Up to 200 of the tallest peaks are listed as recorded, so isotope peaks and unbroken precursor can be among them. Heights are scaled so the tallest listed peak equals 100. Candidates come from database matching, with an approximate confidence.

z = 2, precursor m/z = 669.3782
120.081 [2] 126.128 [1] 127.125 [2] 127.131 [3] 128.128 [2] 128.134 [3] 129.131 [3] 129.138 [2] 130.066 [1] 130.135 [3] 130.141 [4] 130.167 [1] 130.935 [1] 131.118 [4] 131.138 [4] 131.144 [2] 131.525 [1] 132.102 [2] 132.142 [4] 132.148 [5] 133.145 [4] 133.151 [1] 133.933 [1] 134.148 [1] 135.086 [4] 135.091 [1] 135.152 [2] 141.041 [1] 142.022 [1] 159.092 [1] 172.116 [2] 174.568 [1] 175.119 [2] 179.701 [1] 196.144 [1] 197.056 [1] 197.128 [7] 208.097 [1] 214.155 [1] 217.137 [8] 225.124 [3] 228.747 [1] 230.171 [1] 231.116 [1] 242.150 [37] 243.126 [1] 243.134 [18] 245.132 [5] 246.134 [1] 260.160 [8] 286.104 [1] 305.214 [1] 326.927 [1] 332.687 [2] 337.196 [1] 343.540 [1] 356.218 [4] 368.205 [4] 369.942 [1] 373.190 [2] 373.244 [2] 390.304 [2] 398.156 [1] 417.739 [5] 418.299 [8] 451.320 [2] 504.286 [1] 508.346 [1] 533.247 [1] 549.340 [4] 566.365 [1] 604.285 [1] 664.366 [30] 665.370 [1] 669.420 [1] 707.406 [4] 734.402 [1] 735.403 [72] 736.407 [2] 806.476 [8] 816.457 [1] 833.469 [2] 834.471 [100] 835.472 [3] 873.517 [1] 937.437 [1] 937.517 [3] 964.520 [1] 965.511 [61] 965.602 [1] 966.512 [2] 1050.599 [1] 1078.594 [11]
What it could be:
1. (+304.21)-LMDAVMLQL (confidence 99%)
Modified residues: a TMTpro tag on the N-terminus
Chemical formula: C53[13C]7H105N11[15N]2O16S2
Intensity explained: 87%
Taxon: Mus musculus
Specificity: one end was not made by the enzyme
Order not shown by the fragments: Q8-L9
Interpreted peaks:
126.128: tag reporter
127.125: tag reporter
127.131: tag reporter
128.128: tag reporter
128.134: tag reporter
129.131: tag reporter
129.138: tag reporter
130.135: tag reporter
130.141: tag reporter
131.138: tag reporter
131.144: tag reporter
132.142: tag reporter
132.148: tag reporter
133.145: tag reporter
133.151: tag reporter
134.148: tag reporter
135.152: tag reporter
217.137: internal-ML-CO
231.116: internal-VM
242.150: y2-H2O
243.134: y2-NH3
245.132: internal-ML
246.134: internal-ML isotope
260.160: y2
305.214: cleaved tag
356.218: y3-NH3
373.190: internal-MLQ
373.244: y3
390.304: a1
418.299: b1
504.286: y4
549.340: b2
664.366: b3
665.370: b3 isotope
707.406: a4
735.403: b4
736.407: b4 isotope
806.476: a5
816.457: b5-H2O
834.471: b5
835.472: b5 isotope
937.517: a6
965.511: b6
966.512: b6 isotope
1050.599: a7
1078.594: b7

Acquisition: Source organism: Mus musculus. Proximity biotinylation with an Arl13b-TurboID knock-in mouse was used to map the proteome of primary cilia in brain and compare it with kidney cilia. Streptavidin-enriched biotinylated proteins from TurboID and control tissues were quantified by multiplexed TMTpro proteomics after high-pH fractionation. Experimental condition: extract: streptavidin-enriched biotinylated proteins; fraction: fraction 8. Protease used: trypsin. Fragmentation = HCD.